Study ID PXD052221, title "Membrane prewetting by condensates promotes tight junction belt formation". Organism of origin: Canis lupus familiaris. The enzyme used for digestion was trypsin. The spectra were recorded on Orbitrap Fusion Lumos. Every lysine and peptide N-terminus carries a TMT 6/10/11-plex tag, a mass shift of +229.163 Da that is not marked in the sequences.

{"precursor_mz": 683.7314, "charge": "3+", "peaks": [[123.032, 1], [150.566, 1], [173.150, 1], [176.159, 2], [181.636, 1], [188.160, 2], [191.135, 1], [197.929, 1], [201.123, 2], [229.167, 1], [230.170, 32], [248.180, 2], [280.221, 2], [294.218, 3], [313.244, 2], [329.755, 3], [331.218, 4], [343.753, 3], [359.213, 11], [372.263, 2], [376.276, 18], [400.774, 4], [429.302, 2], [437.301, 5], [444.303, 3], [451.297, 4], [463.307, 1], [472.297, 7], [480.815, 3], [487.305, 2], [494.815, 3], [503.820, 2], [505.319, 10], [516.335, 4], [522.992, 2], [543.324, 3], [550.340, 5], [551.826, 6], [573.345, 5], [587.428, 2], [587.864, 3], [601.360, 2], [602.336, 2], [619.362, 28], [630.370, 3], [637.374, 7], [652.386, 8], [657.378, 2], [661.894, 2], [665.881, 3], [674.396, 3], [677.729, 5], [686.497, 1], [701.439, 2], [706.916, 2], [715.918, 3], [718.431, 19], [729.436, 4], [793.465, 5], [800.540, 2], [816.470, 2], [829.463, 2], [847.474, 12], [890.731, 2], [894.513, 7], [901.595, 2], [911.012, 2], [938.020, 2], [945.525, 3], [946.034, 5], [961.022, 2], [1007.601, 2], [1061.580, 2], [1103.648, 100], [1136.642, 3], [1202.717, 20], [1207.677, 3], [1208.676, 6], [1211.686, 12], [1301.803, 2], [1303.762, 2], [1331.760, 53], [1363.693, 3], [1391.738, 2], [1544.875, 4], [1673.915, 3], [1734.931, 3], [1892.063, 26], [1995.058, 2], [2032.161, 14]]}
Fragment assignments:
376.276,y1
505.319,y2
619.362,y3
718.431,y4
847.474,y5
1363.693,y11
587.428,b1
294.218,b1^2
686.497,b2
343.753,b2^2
372.263,b3^2
800.540,b4
400.774,b4^2
901.595,b5
451.297,b5^2
494.815,b6^2
1103.648,b7
1202.717,b8
1331.760,b9
715.918,b10^2
1544.875,b11
1673.915,b12
487.305,y2-H2O
602.336,y3-NH3
829.463,y5-H2O
543.324,b7-H2O^2
657.378,b9-H2O^2
706.916,b10-H2O^2
1303.762,a9
677.729,prec-H2O^3
230.170,tag ion
Best candidate: KVGGTSDVEVNEK
Probability: 99%
Close rivals: n/a
Chemical formula: C80[13C]12H156N19[15N]3O29; Precursor error: +0.1 ppm; Matched intensity: 61%; Backbone bonds with an ion: 12 of 12; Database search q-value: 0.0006; Source protein: 60 kDa heat shock protein, mitochondrial (HspD1, A0A9E7V458); Residues: 405-417; Species: Canis lupus; Termini: one end was not made by the enzyme; Stretches of unproven order: none